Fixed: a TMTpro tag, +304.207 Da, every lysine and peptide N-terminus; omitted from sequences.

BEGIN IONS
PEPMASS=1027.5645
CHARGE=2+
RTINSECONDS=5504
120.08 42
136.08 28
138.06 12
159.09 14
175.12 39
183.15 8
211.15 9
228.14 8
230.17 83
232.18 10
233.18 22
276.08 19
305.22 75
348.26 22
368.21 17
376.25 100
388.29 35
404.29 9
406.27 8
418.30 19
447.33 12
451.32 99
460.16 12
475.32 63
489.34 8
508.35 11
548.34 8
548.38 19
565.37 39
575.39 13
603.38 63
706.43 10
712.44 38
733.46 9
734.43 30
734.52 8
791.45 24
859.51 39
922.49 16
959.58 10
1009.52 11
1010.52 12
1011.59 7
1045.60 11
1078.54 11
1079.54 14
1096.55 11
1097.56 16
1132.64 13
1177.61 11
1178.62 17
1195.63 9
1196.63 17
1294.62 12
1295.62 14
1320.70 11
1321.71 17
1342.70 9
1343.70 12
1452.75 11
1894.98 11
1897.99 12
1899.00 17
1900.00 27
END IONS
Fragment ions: 451.32 -> y1, 565.37 -> y2, 712.44 -> y3, 859.51 -> y4, 1045.60 -> y6, 1132.64 -> y7, 1320.70 -> y9, 376.25 -> b1, 475.32 -> b2, 603.38 -> b3, 734.43 -> b4, 791.45 -> b5, 922.49 -> b6, 1009.52 -> b7, 1096.55 -> b8, 1195.63 -> b9, 1342.70 -> b10, 548.34 -> y2-NH3, 1078.54 -> b8-H2O, 1177.61 -> b9-H2O, 348.26 -> a1, 447.33 -> a2, 575.39 -> a3, 706.43 -> a4, 228.14 -> internal VQ, 120.08 -> F immonium, 305.22 -> cleaved tag, 1010.52 -> b7 isotope, 1321.71 -> y9 isotope, 1343.70 -> b10 isotope
Interpretation: AVQMGMSSVFFNK (prob. 99%)
Modified residues: only the fixed ones
Elemental formula: C80[13C]14H150N18[15N]4O24S2
Calculated monoisotopic mass: 2053.0986 Da
Share of listed intensity explained: 59%
Bonds covered: 12 of 12
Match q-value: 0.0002
Organism: Mus musculus
Neutral mass: 2053.114 Da
Order not fixed by the main ion series: none

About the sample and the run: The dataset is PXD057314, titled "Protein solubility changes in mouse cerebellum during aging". Sample from Mus musculus. Sample details: run type: fraction series; material: cerebellum; fraction: 42. Proteins were proteolysed with trypsin. MS2 spectra: HCD, acquired on Orbitrap Exploris 480.